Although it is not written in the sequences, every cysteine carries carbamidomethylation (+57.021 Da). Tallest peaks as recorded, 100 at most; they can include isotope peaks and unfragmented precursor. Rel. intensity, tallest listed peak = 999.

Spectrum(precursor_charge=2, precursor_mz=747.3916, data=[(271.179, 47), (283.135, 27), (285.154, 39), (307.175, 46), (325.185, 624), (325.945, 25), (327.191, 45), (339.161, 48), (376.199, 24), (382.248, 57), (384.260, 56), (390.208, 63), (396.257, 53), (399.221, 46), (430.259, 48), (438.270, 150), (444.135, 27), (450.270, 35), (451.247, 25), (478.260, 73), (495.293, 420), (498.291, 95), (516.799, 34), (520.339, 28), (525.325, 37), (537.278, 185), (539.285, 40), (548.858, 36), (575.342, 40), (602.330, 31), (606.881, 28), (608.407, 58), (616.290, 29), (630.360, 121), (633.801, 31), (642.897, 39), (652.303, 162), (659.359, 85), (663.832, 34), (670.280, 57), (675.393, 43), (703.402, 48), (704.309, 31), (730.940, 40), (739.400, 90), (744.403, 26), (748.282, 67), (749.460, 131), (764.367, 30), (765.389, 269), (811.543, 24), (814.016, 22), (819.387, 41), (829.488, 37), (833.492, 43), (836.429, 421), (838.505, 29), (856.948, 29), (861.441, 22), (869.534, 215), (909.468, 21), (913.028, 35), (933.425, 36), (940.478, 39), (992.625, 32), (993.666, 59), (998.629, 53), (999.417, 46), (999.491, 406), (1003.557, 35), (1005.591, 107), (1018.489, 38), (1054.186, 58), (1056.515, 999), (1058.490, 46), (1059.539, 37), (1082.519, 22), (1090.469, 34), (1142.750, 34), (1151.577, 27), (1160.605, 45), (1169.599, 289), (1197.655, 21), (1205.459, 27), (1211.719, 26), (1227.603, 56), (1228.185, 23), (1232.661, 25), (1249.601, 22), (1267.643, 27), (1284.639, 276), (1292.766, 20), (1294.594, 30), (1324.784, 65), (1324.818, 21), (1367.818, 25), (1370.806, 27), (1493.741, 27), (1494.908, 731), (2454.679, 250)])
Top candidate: [Delta:H(2)C(2)]-ALNLGYALDYAQR
Confidence: strong
Mods: an acetaldehyde adduct on the N-terminus; Matched intensity: 47%; Bonds covered: 7 of 12; Source protein: Collagen alpha-3(VI) chain (COL6A3, P12111); Species: Homo sapiens; Observed mass: 1492.769 Da; Residues the ladder does not order: A1-N3, Y10-R13
Assignments: 1056.515 y9, 325.185 b3, 836.429 y7, 495.293 b5, 999.491 y8, 1169.599 y10, 765.389 y6, 537.278 y4, 652.303 y5, 438.270 b4, 478.260 b5-NH3, 307.175 b3-H2O, 819.387 y7-NH3, 940.478 b9-NH3, 285.154 int(NLG), 633.801 y11-NH3++, 1151.577 y10-H2O

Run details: The sample is from Homo sapiens. Proteolytic enzyme: trypsin. These spectra were measured on timsTOF Pro. Charge deconvolution was applied to those fragments whose charge was readable.